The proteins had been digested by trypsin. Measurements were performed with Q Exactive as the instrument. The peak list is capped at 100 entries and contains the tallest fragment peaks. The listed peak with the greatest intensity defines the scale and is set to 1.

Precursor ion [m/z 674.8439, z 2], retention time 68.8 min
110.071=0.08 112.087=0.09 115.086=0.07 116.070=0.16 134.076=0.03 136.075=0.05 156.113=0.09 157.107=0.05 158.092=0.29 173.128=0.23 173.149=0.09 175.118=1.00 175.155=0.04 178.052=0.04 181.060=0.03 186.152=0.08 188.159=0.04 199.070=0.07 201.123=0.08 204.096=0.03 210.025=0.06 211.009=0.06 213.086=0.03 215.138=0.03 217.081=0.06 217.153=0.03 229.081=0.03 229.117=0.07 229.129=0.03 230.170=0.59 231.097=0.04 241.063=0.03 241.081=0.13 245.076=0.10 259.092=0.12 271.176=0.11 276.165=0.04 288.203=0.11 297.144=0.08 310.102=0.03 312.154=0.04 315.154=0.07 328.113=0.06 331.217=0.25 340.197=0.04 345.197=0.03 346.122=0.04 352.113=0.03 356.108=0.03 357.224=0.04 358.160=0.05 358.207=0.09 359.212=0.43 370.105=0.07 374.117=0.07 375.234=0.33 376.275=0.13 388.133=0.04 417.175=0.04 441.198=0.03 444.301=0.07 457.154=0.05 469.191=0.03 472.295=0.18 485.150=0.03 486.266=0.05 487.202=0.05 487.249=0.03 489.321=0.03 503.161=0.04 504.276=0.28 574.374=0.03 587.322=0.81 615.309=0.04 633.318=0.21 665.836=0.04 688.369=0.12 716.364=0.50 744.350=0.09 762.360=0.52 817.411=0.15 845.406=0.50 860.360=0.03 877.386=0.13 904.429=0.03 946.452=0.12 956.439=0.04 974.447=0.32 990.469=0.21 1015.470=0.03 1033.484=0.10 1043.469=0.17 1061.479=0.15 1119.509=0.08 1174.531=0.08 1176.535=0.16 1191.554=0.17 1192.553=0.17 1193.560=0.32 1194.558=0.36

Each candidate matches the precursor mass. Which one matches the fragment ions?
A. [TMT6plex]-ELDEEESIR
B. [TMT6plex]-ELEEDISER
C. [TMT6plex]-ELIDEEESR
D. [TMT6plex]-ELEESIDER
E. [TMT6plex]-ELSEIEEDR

[TMT6plex]-ELDEEESIR, option A. b and y ions matched to peaks: 15 for A, 7 for B, 5 for C, 6 for D and 6 for E.

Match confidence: confident
Peak labels: y_1 = 175.118; y_2 = 288.203; y_3 = 375.234; y_4 = 504.276; y_5 = 633.318; y_6 = 762.360; y_7 = 877.386; y_8 = 990.469; b_1 = 359.212; b_2 = 472.295; b_3 = 587.322; b_4 = 716.364; b_5 = 845.406; b_6 = 974.447; b_7 = 1061.479; y_1-H2O = 157.107; y_1-NH3 = 158.092; y_2-NH3 = 271.176; y_3-H2O = 357.224; y_3-NH3 = 358.207; y_4-H2O = 486.266; y_4-NH3 = 487.249; y_5-H2O = 615.309; y_6-H2O = 744.350; y_7-NH3 = 860.360; b_6-H2O = 956.439; b_7-H2O = 1043.469; a_1 = 331.217; a_2 = 444.301; a_4 = 688.369; a_5 = 817.411; a_6 = 946.452; a_7 = 1033.484; prec-H2O^2 = 665.836; internal SI-CO = 173.128; internal ES-H2O = 199.070; internal SI = 201.123; internal ES = 217.081; internal LD = 229.117; internal EE-CO = 231.097; internal EE-H2O = 241.081; internal DE = 245.076; internal EE = 259.092; internal EES-H2O = 328.113; internal EES = 346.122; internal DEE-H2O = 356.108; internal LDE = 358.160; internal DEE = 374.117; internal EEE = 388.133; internal LDEE = 487.202; internal DEEE = 503.161; imm(R-NH3) = 112.087; cleaved tag = 230.170